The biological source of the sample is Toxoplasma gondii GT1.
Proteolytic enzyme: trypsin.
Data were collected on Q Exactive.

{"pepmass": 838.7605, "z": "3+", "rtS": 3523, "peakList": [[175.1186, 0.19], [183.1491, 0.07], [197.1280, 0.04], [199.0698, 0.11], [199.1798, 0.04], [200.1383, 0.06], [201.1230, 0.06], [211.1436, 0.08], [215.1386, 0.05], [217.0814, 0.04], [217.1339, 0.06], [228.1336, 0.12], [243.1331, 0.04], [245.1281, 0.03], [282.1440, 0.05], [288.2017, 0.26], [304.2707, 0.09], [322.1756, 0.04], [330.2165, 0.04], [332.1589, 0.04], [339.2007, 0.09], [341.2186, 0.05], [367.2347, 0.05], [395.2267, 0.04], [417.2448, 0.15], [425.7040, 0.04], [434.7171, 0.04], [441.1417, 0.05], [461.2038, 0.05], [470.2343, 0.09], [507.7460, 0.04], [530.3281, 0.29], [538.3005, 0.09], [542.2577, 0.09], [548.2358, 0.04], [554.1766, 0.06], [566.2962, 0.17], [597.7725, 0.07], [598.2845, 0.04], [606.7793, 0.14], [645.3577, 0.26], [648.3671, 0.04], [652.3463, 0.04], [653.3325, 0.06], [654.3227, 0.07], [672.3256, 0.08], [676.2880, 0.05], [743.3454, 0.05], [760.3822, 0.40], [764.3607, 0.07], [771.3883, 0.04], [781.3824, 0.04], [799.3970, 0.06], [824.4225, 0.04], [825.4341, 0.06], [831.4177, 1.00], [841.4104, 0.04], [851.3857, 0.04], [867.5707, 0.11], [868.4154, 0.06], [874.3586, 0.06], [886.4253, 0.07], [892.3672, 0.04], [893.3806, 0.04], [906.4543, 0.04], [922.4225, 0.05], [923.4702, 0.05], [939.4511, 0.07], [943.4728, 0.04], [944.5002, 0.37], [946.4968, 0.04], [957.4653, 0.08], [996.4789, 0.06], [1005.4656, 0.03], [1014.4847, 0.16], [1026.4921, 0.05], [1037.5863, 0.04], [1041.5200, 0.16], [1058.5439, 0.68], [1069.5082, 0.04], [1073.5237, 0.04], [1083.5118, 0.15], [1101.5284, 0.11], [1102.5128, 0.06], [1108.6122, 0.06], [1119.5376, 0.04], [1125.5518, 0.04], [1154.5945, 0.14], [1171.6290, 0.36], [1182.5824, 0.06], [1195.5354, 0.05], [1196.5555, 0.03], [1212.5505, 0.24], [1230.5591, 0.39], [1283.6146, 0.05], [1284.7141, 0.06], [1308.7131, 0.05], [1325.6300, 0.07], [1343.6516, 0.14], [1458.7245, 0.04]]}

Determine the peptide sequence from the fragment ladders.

Neutral precursor mass: 2513.260 Da, from m/z 838.7605 at charge 3+.

For the y series, read from the C-terminus and start from water plus a proton (19.018):
y1 175.1186: +156.1008 = R
y2 288.2017: +113.0831 = L/I
y3 417.2448: +129.0431 = E
y4 530.3281: +113.0833 = L/I
y5 645.3577: +115.0296 = D
y6 760.3822: +115.0245 = D
y7 831.4177: +71.0355 = A
y8 944.5002: +113.0825 = L/I
y9 1058.5439: +114.0437 = N
y10 1171.6290: +113.0851 = L/I
y11 1284.7141: +113.0851 = L/I
Between the last y ion and the whole peptide (MH+): 1229.55 = an unread stretch

b series (read from the N-terminus; start 1.007, a proton):
b ion 339.2007: +338.1934 = an unread stretch
b ion 799.3970: +460.1963 = an unread stretch
b ion 886.4253: +87.0283 = S
b ion 957.4653: +71.0400 = A
b ion 1014.4847: +57.0194 = G
b ion 1101.5284: +87.0437 = S
b ion 1230.5591: +129.0307 = E
b ion 1343.6516: +113.0925 = L/I

The steps fix [gap 338.1934][gap 460.1963]SAGSELLNLADDLELR, where a mass stands for residues that they leave open. Read L as L or I.

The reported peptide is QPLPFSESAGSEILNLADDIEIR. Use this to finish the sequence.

The gap of 338.1934 is QPL, calculated 338.195.
The gap of 460.1963 is PFSE, calculated 460.196.
The whole peptide comes to 2513.265 Da, against 2513.260 measured.

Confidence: high
Identified fragments: 175.1186 [y1] | 183.1491 [internal PL-CO] | 199.0698 [internal SE-H2O] | 200.1383 [internal LN-CO] | 211.1436 [internal PL] | 215.1386 [internal EI-CO] | 217.0814 [internal SE] | 217.1339 [internal PF-CO] | 228.1336 [internal LN] | 243.1331 [internal EI] | 245.1281 [internal PF] | 288.2017 [y2] | 322.1756 [b3-NH3] | 332.1589 [internal PFS] | 339.2007 [b3] | 341.2186 [internal ILN] | 417.2448 [y3] | 461.2038 [internal PFSE] | 530.3281 [y4] | 548.2358 [internal PFSES] | 566.2962 [b5-NH3] | 645.3577 [y5] | 652.3463 [b6-H2O] | 653.3325 [b6-NH3] | 760.3822 [y6] | 781.3824 [b7-H2O] | 799.3970 [b7] | 831.4177 [y7] | 868.4154 [b8-H2O] | 886.4253 [b8] | 939.4511 [b9-H2O] | 944.5002 [y8] | 957.4653 [b9] | 996.4789 [b10-H2O] | 1014.4847 [b10] | 1041.5200 [y9-NH3] | 1058.5439 [y9] | 1073.5237 [a11] | 1083.5118 [b11-H2O] | 1101.5284 [b11] | 1154.5945 [y10-NH3] | 1171.6290 [y10] | 1212.5505 [b12-H2O] | 1230.5591 [b12] | 1284.7141 [y11] | 1325.6300 [b13-H2O] | 1343.6516 [b13]